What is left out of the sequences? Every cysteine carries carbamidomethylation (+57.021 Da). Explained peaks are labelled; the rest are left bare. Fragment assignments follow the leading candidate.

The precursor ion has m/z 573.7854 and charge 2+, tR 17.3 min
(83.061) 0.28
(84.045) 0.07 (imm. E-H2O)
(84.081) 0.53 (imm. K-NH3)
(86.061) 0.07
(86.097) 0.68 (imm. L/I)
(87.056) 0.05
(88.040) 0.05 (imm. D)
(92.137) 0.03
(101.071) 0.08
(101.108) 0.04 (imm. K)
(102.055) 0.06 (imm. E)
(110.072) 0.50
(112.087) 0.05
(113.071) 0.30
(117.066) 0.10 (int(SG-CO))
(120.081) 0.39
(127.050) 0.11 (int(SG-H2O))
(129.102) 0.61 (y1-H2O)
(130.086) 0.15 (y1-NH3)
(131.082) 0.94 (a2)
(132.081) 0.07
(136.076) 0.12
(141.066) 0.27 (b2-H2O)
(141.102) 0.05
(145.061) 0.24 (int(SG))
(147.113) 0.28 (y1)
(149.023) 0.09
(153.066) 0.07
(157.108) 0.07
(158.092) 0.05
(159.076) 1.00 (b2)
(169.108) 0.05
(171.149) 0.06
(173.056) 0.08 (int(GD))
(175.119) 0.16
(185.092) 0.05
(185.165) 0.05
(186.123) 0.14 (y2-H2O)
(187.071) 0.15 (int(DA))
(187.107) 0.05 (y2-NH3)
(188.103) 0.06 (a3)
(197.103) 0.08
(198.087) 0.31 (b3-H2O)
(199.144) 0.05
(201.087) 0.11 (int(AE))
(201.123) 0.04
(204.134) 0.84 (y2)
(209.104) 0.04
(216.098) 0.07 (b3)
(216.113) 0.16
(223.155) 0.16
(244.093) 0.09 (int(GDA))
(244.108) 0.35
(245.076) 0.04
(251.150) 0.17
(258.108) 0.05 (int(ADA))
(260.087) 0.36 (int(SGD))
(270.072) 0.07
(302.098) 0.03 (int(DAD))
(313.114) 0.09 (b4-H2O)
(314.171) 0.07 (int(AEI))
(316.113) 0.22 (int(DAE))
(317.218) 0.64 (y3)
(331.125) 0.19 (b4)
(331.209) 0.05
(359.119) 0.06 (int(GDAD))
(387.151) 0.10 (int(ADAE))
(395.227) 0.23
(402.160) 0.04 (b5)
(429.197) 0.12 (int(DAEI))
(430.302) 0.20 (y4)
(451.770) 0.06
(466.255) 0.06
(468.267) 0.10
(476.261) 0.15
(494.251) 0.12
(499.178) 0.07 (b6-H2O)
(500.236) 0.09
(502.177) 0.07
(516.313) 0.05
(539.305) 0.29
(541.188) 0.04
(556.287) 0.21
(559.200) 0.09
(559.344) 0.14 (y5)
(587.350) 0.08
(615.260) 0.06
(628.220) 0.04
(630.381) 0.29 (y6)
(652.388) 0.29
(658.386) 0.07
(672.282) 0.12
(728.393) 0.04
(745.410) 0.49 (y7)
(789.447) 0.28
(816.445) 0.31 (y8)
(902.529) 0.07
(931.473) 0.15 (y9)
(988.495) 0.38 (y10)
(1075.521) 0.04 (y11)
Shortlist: {"ASGDADAEIIGK": "99%"}
PTMs: none
Chemical formula: C47H79N13O20
Intensity explained: 63%
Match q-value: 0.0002
Precursor neutral mass: 1145.556 Da

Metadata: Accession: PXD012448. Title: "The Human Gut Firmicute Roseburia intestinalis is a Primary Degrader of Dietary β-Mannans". Organism(s): Roseburia intestinalis L1-82. Recorded for this sample: strain: L1-82; genome: PRJNA30005; medium: YCFA with 0.5% acetylated galactoglucomannan; time: mid-exponential phase. The protease used was trypsin. Measured on Q Exactive (HCD).